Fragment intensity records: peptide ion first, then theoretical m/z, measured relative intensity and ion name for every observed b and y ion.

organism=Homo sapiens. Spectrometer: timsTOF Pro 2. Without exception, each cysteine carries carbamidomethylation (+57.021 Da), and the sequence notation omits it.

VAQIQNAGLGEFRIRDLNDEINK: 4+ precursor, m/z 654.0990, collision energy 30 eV
299.171 100 b3
374.240 22 y3
412.255 63 b4
540.314 51 b5
654.357 70 b6
732.352 31 y6
766.913 50 y12^2+
845.436 26 y7
859.945 83 y14^2+
916.487 46 y15^2+
941.518 18 b17^2+
944.997 38 y16^2+
1037.537 27 y18^2+
1101.567 12 y19^2+

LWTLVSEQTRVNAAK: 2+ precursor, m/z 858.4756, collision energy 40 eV
289.187 28 y3
300.171 100 b2
401.218 67 b3
403.230 23 y4
502.298 71 y5
514.302 54 b4
613.371 40 b5
658.399 65 y6
700.403 30 b6
759.447 21 y7
829.445 37 b7
887.506 50 y8
957.504 22 b8
1016.548 38 y9
1103.580 70 y10
1202.649 34 y11
1214.653 23 b10
1313.721 20 b11
1315.733 62 y12
1416.781 19 y13
1427.764 23 b12
1498.801 5 b13
1569.838 20 b14

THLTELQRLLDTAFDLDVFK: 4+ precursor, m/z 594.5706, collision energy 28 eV
239.114 48 b2
294.181 39 y2
393.250 61 y3
442.232 82 y7^2+
490.270 76 b8^2+
508.277 46 y4
603.354 49 b10^2+
621.361 64 y5
660.867 100 b11^2+
695.372 34 b6
711.391 59 b12^2+
736.388 62 y6
746.910 52 b13^2+
823.431 45 b7
877.957 34 b15^2+
883.456 45 y7
954.493 29 y8
979.532 30 b8
1092.616 34 b9
1320.727 30 b11

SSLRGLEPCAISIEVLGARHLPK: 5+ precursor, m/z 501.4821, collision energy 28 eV
244.166 18 y2
420.732 30 b8^2+
444.257 39 b4
446.280 24 y8^2+
494.309 19 y4
495.814 27 y9^2+
500.748 27 b9^2+
501.278 26 b5
536.266 25 b10^2+
560.335 31 y10^2+
614.362 19 b6
616.877 26 y11^2+
650.410 29 y5
660.393 36 y12^2+
716.935 22 y13^2+
721.447 18 y6
743.405 100 b7
757.388 16 b14^2+
778.468 17 y7
832.469 32 y15^2+
891.552 15 y8
990.621 15 y9
1000.488 9 b9
1071.525 12 b10

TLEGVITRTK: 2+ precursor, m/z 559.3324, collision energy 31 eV
344.182 26 b3
401.203 42 b4
404.262 40 y3
500.271 25 b5
505.309 44 y4
618.393 81 y5
717.462 23 y6
774.483 100 y7
903.526 96 y8
971.552 22 b9

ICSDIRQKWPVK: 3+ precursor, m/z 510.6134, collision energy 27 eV
274.122 30 b2
343.234 11 y3
471.288 25 y7^2+
476.181 12 b4
527.830 27 y8^2+
529.313 20 y4
594.303 21 b9^2+
628.859 33 y10^2+
642.830 4 b10^2+
692.364 18 b11^2+
708.874 100 y11^2+
785.467 14 y6